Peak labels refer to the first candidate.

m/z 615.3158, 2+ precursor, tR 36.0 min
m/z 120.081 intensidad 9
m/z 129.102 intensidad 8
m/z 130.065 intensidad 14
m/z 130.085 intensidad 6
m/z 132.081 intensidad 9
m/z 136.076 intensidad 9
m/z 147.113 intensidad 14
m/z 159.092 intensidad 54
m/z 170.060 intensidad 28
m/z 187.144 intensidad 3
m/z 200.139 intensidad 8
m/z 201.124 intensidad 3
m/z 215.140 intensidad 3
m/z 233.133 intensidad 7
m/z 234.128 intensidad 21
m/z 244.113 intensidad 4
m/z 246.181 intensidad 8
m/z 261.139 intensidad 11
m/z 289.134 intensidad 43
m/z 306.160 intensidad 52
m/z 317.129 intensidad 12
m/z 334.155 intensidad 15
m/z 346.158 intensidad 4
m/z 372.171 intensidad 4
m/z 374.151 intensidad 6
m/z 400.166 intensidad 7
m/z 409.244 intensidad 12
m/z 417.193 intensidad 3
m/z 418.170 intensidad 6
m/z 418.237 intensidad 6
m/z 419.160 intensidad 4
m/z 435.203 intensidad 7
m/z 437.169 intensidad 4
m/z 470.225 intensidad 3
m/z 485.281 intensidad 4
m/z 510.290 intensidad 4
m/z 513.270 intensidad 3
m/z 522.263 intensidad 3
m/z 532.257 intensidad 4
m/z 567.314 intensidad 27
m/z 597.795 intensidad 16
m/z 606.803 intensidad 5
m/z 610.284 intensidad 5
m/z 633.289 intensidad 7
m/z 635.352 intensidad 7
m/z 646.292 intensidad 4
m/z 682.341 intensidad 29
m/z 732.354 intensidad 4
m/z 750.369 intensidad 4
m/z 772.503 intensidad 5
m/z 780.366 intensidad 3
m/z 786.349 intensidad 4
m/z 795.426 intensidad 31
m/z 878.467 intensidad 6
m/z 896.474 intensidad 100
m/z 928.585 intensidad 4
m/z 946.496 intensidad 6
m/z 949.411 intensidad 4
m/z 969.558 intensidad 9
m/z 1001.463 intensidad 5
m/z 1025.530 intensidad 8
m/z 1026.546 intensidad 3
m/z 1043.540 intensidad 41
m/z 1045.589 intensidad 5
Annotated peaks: 896.47 y_8 | 159.09 imm W | 306.16 a_2 | 1043.54 y_9 | 795.43 y_7 | 682.34 y_6 | 567.31 y_5 | 334.16 b_2 | 147.11 y_1 | 409.24 y_3 | 136.08 imm Y | 120.08 imm F | 129.10 y_1-H2O | 246.18 y_2 | 1025.53 y_9-H2O | 435.20 b_3 | 878.47 y_8-H2O | 130.09 y_1-NH3 | 606.80 parent-NH3(2+) | 510.29 y_4 | 437.17 internal DGTY | 417.19 b_3-H2O | 187.14 internal TL-CO | 513.27 y_9-H2O(2+) | 215.14 internal TL
Possible peptides: {"WFTLDGTYVK": "high, 99%"}
Precursor mass error: +3.4 ppm | Explained intensity: 60% | Backbone bonds with an ion: 9 of 9 | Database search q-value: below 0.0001 | Source protein: Peptidylglycine monooxygenase (Celly_0451, F0R9G4) | Residues: 250-259 | Residues the ladder does not order: none

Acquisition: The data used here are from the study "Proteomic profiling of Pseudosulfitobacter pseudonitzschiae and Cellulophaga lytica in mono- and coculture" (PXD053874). Species listed for the study: Cellulophaga lytica and Pseudosulfitobacter pseudonitzschiae. Conditions of this sample: material: cells from agar colonies; medium: RMAR agar (1.2% agar). The digestion used trypsin. Instrument used: Orbitrap Exploris 480. Fragmentation used: HCD.